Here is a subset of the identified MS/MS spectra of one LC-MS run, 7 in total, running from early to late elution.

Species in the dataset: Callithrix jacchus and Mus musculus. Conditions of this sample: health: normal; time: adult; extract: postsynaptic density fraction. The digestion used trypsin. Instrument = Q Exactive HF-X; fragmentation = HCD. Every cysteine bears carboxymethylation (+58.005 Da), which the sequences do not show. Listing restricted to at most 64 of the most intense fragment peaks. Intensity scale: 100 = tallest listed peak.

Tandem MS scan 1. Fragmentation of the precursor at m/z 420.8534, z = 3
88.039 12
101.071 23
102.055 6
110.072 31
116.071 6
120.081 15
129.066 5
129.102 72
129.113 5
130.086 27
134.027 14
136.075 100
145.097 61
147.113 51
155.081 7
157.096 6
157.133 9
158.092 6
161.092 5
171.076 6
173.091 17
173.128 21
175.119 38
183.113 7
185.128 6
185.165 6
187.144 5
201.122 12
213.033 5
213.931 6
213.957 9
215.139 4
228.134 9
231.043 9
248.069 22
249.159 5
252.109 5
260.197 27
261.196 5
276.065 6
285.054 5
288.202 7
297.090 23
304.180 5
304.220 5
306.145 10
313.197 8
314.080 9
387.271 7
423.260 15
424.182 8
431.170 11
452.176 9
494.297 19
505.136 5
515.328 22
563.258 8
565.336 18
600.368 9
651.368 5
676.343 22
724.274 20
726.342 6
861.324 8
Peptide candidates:
1. TALNHCNLCR | almost certain, 98%
Share of listed intensity explained: 22%
Bonds covered: 5 of 9
Peaks accounted for:
88.039 12 n/a
101.071 23 n/a
102.055 6 n/a
110.072 31 immonium H
116.071 6 n/a
120.081 15 n/a
129.066 5 n/a
129.102 72 n/a
129.113 5 immonium R
130.086 27 n/a
134.027 14 n/a
136.075 100 n/a
145.097 61 a(2)
147.113 51 n/a
155.081 7 b(2)-H2O
157.096 6 n/a
157.133 9 n/a
158.092 6 y(1)-NH3
161.092 5 n/a
171.076 6 n/a
173.091 17 b(2)
173.128 21 n/a
175.119 38 y(1)
183.113 7 n/a
185.128 6 n/a
185.165 6 n/a
187.144 5 n/a
201.122 12 n/a
213.033 5 n/a
213.931 6 n/a
213.957 9 n/a
215.139 4 n/a
228.134 9 n/a
231.043 9 n/a
248.069 22 n/a
249.159 5 n/a
252.109 5 n/a
260.197 27 n/a
261.196 5 n/a
276.065 6 n/a
285.054 5 n/a
288.202 7 n/a
297.090 23 n/a
304.180 5 n/a
304.220 5 n/a
306.145 10 n/a
313.197 8 n/a
314.080 9 n/a
387.271 7 n/a
423.260 15 n/a
424.182 8 n/a
431.170 11 y(6)^2
452.176 9 n/a
494.297 19 n/a
505.136 5 n/a
515.328 22 n/a
563.258 8 y(4)
565.336 18 n/a
600.368 9 n/a
651.368 5 n/a
676.343 22 n/a
724.274 20 y(5)
726.342 6 n/a
861.324 8 y(6)

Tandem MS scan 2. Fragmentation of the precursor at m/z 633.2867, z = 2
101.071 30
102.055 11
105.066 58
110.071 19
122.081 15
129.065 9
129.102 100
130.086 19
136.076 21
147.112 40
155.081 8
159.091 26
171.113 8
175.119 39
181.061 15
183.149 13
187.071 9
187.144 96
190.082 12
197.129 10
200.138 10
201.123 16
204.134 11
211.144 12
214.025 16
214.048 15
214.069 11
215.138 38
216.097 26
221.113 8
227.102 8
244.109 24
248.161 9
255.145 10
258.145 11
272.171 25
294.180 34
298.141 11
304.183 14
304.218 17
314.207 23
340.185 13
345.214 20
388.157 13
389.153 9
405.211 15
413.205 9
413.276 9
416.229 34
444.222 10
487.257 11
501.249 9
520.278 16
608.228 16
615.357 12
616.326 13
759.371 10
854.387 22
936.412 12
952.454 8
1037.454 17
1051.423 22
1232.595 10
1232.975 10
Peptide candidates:
1. TLDSLQGCNEK | highly likely, 90%
Share of listed intensity explained: 33%
Bonds covered: 4 of 10
Peaks accounted for:
101.071 30 immonium Q
102.055 11 immonium E
105.066 58 n/a
110.071 19 n/a
122.081 15 n/a
129.065 9 n/a
129.102 100 y(1)-H2O
130.086 19 y(1)-NH3
136.076 21 n/a
147.112 40 y(1)
155.081 8 n/a
159.091 26 n/a
171.113 8 n/a
175.119 39 n/a
181.061 15 n/a
183.149 13 n/a
187.071 9 n/a
187.144 96 a(2)
190.082 12 n/a
197.129 10 b(2)-H2O
200.138 10 n/a
201.123 16 n/a
204.134 11 n/a
211.144 12 n/a
214.025 16 n/a
214.048 15 n/a
214.069 11 n/a
215.138 38 b(2)
216.097 26 n/a
221.113 8 n/a
227.102 8 n/a
244.109 24 n/a
248.161 9 n/a
255.145 10 n/a
258.145 11 y(2)-H2O
272.171 25 n/a
294.180 34 n/a
298.141 11 n/a
304.183 14 n/a
304.218 17 n/a
314.207 23 n/a
340.185 13 n/a
345.214 20 n/a
388.157 13 n/a
389.153 9 n/a
405.211 15 n/a
413.205 9 n/a
413.276 9 n/a
416.229 34 n/a
444.222 10 n/a
487.257 11 n/a
501.249 9 n/a
520.278 16 n/a
608.228 16 y(5)
615.357 12 n/a
616.326 13 n/a
759.371 10 n/a
854.387 22 n/a
936.412 12 y(8)
952.454 8 n/a
1037.454 17 n/a
1051.423 22 y(9)
1232.595 10 n/a
1232.975 10 n/a

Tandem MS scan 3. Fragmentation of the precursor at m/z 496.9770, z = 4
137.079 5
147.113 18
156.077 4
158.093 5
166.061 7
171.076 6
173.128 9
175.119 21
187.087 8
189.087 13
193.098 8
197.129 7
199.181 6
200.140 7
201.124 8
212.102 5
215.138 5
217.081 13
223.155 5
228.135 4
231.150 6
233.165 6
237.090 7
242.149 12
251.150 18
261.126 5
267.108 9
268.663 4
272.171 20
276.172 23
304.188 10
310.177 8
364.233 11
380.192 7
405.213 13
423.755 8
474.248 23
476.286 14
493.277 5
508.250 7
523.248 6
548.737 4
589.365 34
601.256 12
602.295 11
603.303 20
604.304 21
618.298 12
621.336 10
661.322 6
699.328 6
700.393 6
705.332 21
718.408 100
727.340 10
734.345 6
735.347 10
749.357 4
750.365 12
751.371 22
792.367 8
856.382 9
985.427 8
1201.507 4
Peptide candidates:
1. IIHEAGYSEEECKQYK | highly likely, 90%
Share of listed intensity explained: 14%
Bonds covered: 9 of 15
Peaks accounted for:
137.079 5 n/a
147.113 18 y(1)
156.077 4 n/a
158.093 5 n/a
166.061 7 n/a
171.076 6 n/a
173.128 9 n/a
175.119 21 n/a
187.087 8 n/a
189.087 13 n/a
193.098 8 n/a
197.129 7 n/a
199.181 6 a(2)
200.140 7 n/a
201.124 8 n/a
212.102 5 n/a
215.138 5 n/a
217.081 13 n/a
223.155 5 n/a
228.135 4 n/a
231.150 6 n/a
233.165 6 n/a
237.090 7 n/a
242.149 12 n/a
251.150 18 n/a
261.126 5 n/a
267.108 9 n/a
268.663 4 n/a
272.171 20 n/a
276.172 23 n/a
304.188 10 n/a
310.177 8 y(2)
364.233 11 b(3)
380.192 7 n/a
405.213 13 n/a
423.755 8 n/a
474.248 23 n/a
476.286 14 n/a
493.277 5 b(4)
508.250 7 n/a
523.248 6 n/a
548.737 4 y(8)-H2O^2
589.365 34 n/a
601.256 12 y(9)^2
602.295 11 n/a
603.303 20 n/a
604.304 21 n/a
618.298 12 n/a
621.336 10 b(6)
661.322 6 n/a
699.328 6 n/a
700.393 6 n/a
705.332 21 n/a
718.408 100 n/a
727.340 10 y(5)
734.345 6 n/a
735.347 10 n/a
749.357 4 n/a
750.365 12 n/a
751.371 22 n/a
792.367 8 n/a
856.382 9 y(6)
985.427 8 y(7)
1201.507 4 y(9)

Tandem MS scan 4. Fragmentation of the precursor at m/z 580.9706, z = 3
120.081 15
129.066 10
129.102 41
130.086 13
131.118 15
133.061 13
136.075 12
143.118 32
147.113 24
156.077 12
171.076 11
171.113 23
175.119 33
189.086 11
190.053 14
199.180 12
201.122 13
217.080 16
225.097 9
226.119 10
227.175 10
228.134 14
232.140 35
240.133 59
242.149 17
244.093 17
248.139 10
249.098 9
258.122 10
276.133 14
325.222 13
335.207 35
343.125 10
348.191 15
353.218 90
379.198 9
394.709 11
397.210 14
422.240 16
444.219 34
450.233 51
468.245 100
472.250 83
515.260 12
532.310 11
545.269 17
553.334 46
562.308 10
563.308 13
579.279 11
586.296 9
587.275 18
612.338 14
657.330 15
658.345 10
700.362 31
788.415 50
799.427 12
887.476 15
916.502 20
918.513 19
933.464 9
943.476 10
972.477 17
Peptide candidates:
1. GLVQENKGEQLTPDGR | highly likely, 90%
Share of listed intensity explained: 15%
Bonds covered: 7 of 15
Species: Callithrix jacchus
Peaks accounted for:
120.081 15 n/a
129.066 10 n/a
129.102 41 n/a
130.086 13 n/a
131.118 15 n/a
133.061 13 n/a
136.075 12 n/a
143.118 32 a(2)
147.113 24 n/a
156.077 12 n/a
171.076 11 n/a
171.113 23 b(2)
175.119 33 y(1)
189.086 11 n/a
190.053 14 n/a
199.180 12 n/a
201.122 13 n/a
217.080 16 n/a
225.097 9 n/a
226.119 10 n/a
227.175 10 n/a
228.134 14 n/a
232.140 35 y(2)
240.133 59 n/a
242.149 17 n/a
244.093 17 n/a
248.139 10 n/a
249.098 9 n/a
258.122 10 n/a
276.133 14 n/a
325.222 13 n/a
335.207 35 n/a
343.125 10 n/a
348.191 15 n/a
353.218 90 n/a
379.198 9 n/a
394.709 11 n/a
397.210 14 n/a
422.240 16 n/a
444.219 34 y(4)
450.233 51 n/a
468.245 100 n/a
472.250 83 n/a
515.260 12 n/a
532.310 11 n/a
545.269 17 y(5)
553.334 46 n/a
562.308 10 n/a
563.308 13 n/a
579.279 11 n/a
586.296 9 n/a
587.275 18 n/a
612.338 14 n/a
657.330 15 n/a
658.345 10 y(6)
700.362 31 n/a
788.415 50 n/a
799.427 12 n/a
887.476 15 n/a
916.502 20 n/a
918.513 19 n/a
933.464 9 n/a
943.476 10 n/a
972.477 17 y(9)

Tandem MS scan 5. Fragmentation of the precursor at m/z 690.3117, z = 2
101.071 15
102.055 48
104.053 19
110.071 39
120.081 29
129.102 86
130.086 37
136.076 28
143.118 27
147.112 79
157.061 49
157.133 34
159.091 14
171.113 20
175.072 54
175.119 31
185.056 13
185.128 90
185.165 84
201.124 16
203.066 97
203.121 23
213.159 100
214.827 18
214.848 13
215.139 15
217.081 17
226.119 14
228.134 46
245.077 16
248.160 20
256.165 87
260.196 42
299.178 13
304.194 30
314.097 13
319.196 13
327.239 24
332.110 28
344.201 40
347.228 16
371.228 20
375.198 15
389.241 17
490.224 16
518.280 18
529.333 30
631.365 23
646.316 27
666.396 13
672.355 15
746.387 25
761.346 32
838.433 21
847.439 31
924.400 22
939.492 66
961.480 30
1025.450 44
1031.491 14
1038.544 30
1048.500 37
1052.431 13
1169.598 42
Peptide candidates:
1. SDESNTDLEELK | almost certain, 99%
Share of listed intensity explained: 32%
Bonds covered: 10 of 11
Species: Callithrix jacchus
Peaks accounted for:
101.071 15 n/a
102.055 48 immonium E
104.053 19 n/a
110.071 39 n/a
120.081 29 n/a
129.102 86 y(1)-H2O
130.086 37 y(1)-NH3
136.076 28 n/a
143.118 27 n/a
147.112 79 y(1)
157.061 49 n/a
157.133 34 n/a
159.091 14 n/a
171.113 20 n/a
175.072 54 a(2)
175.119 31 n/a
185.056 13 b(2)-H2O
185.128 90 n/a
185.165 84 n/a
201.124 16 n/a
203.066 97 b(2)
203.121 23 n/a
213.159 100 n/a
214.827 18 n/a
214.848 13 n/a
215.139 15 n/a
217.081 17 n/a
226.119 14 n/a
228.134 46 n/a
245.077 16 n/a
248.160 20 n/a
256.165 87 n/a
260.196 42 y(2)
299.178 13 n/a
304.194 30 n/a
314.097 13 b(3)-H2O
319.196 13 n/a
327.239 24 n/a
332.110 28 b(3)
344.201 40 n/a
347.228 16 n/a
371.228 20 y(3)-H2O
375.198 15 n/a
389.241 17 y(3)
490.224 16 n/a
518.280 18 y(4)
529.333 30 n/a
631.365 23 y(5)
646.316 27 n/a
666.396 13 n/a
672.355 15 n/a
746.387 25 y(6)
761.346 32 n/a
838.433 21 n/a
847.439 31 y(7)
924.400 22 n/a
939.492 66 n/a
961.480 30 y(8)
1025.450 44 n/a
1031.491 14 y(9)-NH3
1038.544 30 n/a
1048.500 37 n/a
1052.431 13 n/a
1169.598 42 n/a

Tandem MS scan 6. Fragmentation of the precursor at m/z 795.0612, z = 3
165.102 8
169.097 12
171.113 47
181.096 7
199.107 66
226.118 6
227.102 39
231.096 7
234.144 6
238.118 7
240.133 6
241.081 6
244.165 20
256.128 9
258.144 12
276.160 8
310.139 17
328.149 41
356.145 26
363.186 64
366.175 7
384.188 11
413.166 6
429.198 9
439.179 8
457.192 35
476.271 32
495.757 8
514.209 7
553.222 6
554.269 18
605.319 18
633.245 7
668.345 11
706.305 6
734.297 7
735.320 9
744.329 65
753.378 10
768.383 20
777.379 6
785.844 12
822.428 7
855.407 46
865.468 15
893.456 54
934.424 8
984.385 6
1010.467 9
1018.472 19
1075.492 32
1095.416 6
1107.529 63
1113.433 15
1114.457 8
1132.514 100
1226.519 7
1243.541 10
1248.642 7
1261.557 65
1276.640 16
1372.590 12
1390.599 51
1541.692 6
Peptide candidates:
1. AGARPGGTPGAPASQPGAEGESVFSK | highly likely, 90%
Share of listed intensity explained: 17%
Bonds covered: 8 of 25
Species: Callithrix jacchus
Peaks accounted for:
165.102 8 n/a
169.097 12 n/a
171.113 47 n/a
181.096 7 n/a
199.107 66 n/a
226.118 6 n/a
227.102 39 n/a
231.096 7 n/a
234.144 6 y(2)
238.118 7 n/a
240.133 6 n/a
241.081 6 n/a
244.165 20 n/a
256.128 9 n/a
258.144 12 n/a
276.160 8 n/a
310.139 17 n/a
328.149 41 n/a
356.145 26 n/a
363.186 64 n/a
366.175 7 n/a
384.188 11 n/a
413.166 6 n/a
429.198 9 n/a
439.179 8 n/a
457.192 35 n/a
476.271 32 n/a
495.757 8 b(12)^2
514.209 7 n/a
553.222 6 n/a
554.269 18 y(11)^2
605.319 18 n/a
633.245 7 n/a
668.345 11 b(8)
706.305 6 n/a
734.297 7 n/a
735.320 9 n/a
744.329 65 n/a
753.378 10 y(7)
768.383 20 n/a
777.379 6 n/a
785.844 12 n/a
822.428 7 b(10)
855.407 46 n/a
865.468 15 a(11)
893.456 54 b(11)
934.424 8 n/a
984.385 6 n/a
1010.467 9 y(10)
1018.472 19 n/a
1075.492 32 n/a
1095.416 6 n/a
1107.529 63 y(11)
1113.433 15 n/a
1114.457 8 n/a
1132.514 100 n/a
1226.519 7 n/a
1243.541 10 n/a
1248.642 7 a(15)
1261.557 65 n/a
1276.640 16 b(15)
1372.590 12 n/a
1390.599 51 n/a
1541.692 6 n/a
Probably mixed in: TPEEGGYSYEISEK, charge 2, m/z 794.85; its peaks: b(2) 199.107, b(3) 328.149, y(3) 363.186, b(4) 457.192, y(4) 476.271, b(7) 734.297, y(7) 855.407, y(8) 1018.472, y(9) 1075.492, b(10) 1113.433, y(10) 1132.514, b(11) 1226.519, y(11) 1261.557, y(12) 1390.599

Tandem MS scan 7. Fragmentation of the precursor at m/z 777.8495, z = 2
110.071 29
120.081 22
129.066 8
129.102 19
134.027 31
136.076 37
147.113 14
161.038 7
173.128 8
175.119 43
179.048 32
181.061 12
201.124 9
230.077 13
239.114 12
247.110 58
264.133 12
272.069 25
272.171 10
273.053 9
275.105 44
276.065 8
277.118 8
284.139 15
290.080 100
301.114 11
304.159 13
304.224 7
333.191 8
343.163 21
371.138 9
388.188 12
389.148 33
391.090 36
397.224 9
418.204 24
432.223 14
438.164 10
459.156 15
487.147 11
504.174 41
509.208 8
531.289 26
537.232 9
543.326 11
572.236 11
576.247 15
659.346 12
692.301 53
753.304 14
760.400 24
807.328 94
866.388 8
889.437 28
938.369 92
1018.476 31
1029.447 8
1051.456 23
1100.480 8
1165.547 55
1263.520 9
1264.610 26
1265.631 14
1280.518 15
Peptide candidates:
1. CQVFEETQIGGER selected as M+1 | highly likely, 90%
Share of listed intensity explained: 35%
Bonds covered: 10 of 12
Peaks accounted for:
110.071 29 n/a
120.081 22 immonium F
129.066 8 n/a
129.102 19 n/a
134.027 31 a(1)
136.076 37 n/a
147.113 14 n/a
161.038 7 n/a
173.128 8 n/a
175.119 43 y(1)
179.048 32 n/a
181.061 12 n/a
201.124 9 n/a
230.077 13 n/a
239.114 12 n/a
247.110 58 n/a
264.133 12 n/a
272.069 25 b(2)-H2O
272.171 10 n/a
273.053 9 b(2)-NH3
275.105 44 n/a
276.065 8 n/a
277.118 8 n/a
284.139 15 n/a
290.080 100 b(2)
301.114 11 n/a
304.159 13 y(2)
304.224 7 n/a
333.191 8 n/a
343.163 21 n/a
371.138 9 b(3)-H2O
388.188 12 n/a
389.148 33 b(3)
391.090 36 n/a
397.224 9 n/a
418.204 24 y(4)
432.223 14 n/a
438.164 10 n/a
459.156 15 n/a
487.147 11 n/a
504.174 41 n/a
509.208 8 n/a
531.289 26 y(5)
537.232 9 n/a
543.326 11 n/a
572.236 11 n/a
576.247 15 n/a
659.346 12 y(6)
692.301 53 n/a
753.304 14 n/a
760.400 24 y(7)
807.328 94 n/a
866.388 8 n/a
889.437 28 y(8)
938.369 92 n/a
1018.476 31 y(9)
1029.447 8 n/a
1051.456 23 n/a
1100.480 8 n/a
1165.547 55 y(10)
1263.520 9 n/a
1264.610 26 y(11)
1265.631 14 n/a
1280.518 15 n/a